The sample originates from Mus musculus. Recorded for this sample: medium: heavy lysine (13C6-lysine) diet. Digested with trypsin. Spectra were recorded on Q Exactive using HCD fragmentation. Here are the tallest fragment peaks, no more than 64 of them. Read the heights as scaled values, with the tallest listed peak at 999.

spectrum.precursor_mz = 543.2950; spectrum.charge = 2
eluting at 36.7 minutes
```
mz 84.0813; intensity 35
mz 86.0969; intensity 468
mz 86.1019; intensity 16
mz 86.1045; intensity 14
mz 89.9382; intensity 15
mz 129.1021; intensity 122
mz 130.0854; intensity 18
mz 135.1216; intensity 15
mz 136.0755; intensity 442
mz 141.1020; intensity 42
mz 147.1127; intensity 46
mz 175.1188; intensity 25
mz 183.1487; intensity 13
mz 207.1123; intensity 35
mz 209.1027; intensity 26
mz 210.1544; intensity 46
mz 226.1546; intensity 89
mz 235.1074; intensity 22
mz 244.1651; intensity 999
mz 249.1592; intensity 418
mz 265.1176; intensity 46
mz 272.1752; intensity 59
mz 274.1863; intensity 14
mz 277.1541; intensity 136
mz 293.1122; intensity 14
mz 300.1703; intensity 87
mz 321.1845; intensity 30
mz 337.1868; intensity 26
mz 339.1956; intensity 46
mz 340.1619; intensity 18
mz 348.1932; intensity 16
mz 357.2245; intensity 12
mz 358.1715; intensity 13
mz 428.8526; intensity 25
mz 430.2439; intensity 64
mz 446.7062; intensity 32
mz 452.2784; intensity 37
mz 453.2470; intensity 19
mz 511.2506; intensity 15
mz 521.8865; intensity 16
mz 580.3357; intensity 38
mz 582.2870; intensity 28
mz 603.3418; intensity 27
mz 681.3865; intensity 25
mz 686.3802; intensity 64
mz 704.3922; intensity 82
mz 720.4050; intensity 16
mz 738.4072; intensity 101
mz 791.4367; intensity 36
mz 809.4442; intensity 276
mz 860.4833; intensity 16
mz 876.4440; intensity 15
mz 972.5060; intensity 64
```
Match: IYAGTGALEGK(+6)
Conf.: 0.99
Modified residues: a heavy SILAC label on K11; Molecular formula: C42[13C]6H78N12O16; Precursor error: -9.7 ppm; Cleavages seen: 8 of 10; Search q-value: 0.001; Precursor neutral mass: 1084.575 Da
Fragment matches:
86.0969  L/I immonium
136.0755  Y immonium
249.1592  a2
809.4442  y9
277.1541  b2
738.4072  y8
972.5060  y10
210.1544  y2
339.1956  y3
580.3357  y6
452.2784  y4
791.4367  y9-18
207.1123  int YA-28
321.1845  y3-18
681.3865  y7
235.1074  int YA
348.1932  b3
876.4440  b9
135.1216  y1-18